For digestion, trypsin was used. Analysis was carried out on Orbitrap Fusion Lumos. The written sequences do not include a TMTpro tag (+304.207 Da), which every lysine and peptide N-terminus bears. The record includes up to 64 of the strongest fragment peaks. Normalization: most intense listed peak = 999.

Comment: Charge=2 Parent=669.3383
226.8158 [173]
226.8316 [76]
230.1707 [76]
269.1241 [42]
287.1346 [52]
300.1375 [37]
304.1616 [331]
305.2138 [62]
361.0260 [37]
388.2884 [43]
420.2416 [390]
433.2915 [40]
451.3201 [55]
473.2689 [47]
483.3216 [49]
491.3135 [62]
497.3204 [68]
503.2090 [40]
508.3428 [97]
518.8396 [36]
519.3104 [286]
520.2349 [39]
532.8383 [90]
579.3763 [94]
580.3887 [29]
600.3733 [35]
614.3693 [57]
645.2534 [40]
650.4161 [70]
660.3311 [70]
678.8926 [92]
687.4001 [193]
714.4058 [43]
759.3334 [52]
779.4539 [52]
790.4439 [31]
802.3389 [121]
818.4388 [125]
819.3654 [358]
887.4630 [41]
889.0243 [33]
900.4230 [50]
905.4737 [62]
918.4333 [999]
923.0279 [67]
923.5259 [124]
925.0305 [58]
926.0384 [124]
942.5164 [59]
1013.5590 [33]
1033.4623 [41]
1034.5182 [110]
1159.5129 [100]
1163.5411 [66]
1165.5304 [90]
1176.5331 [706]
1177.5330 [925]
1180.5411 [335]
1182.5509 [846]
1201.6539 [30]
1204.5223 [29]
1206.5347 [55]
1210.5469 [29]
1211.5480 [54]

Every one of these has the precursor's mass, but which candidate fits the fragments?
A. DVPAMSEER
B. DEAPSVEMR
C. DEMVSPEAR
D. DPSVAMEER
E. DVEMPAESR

Answer: A

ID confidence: very strong
Fragment matches:
287.13  y2-NH3
300.14  PAM internal
304.16  y2
305.21  tag ion
420.24  b1
491.31  a2
503.21  y4-NH3
519.31  b2
520.23  y4
645.25  PAMSEE internal
660.33  precursor-H2O++
687.40  b4
790.44  a5
802.34  y7-NH3
818.44  b5
819.37  y7
887.46  b6-H2O
900.42  y8-H2O
905.47  b6
918.43  y8
1034.52  b7